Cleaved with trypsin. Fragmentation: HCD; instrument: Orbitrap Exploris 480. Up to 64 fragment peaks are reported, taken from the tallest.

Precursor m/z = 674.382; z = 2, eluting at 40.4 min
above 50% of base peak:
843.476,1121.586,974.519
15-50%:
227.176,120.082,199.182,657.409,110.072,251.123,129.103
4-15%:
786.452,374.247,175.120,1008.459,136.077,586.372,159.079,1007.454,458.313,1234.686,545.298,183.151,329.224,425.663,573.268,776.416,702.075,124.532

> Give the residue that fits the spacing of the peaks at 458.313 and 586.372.
The observed gap, 128.059, agrees with the residue mass of glutamine (Q), 128.059.

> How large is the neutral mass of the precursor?
1346.749 Da, where the mass equals 2 times (m/z − 1.00728).

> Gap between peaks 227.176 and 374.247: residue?
The observed gap, 147.071, agrees with the residue mass of phenylalanine (F), 147.068.

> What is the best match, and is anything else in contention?
LLFMGEAQGLLR 99%

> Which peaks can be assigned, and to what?
y8 = 843.48, y10 = 1121.59, y9 = 974.52, b2 = 227.18, imm F = 120.08, a2 = 199.18, y6 = 657.41, y7 = 786.45, b3 = 374.25, y1 = 175.12, y5 = 586.37, y4 = 458.31

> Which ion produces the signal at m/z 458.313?
Ion y4 is the peak at m/z 458.313: the last 4 residues (GLLR), charge 1+.

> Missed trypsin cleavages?
Missed cleavages: none.

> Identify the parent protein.
Sugar transferase (C3Y92_12970, A0A4P6HQT8, Solidesulfovibrio carbinolicus), residues 136 to 147.

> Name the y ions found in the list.
y1, y4, y5, y6, y7, y8, y9 and y10.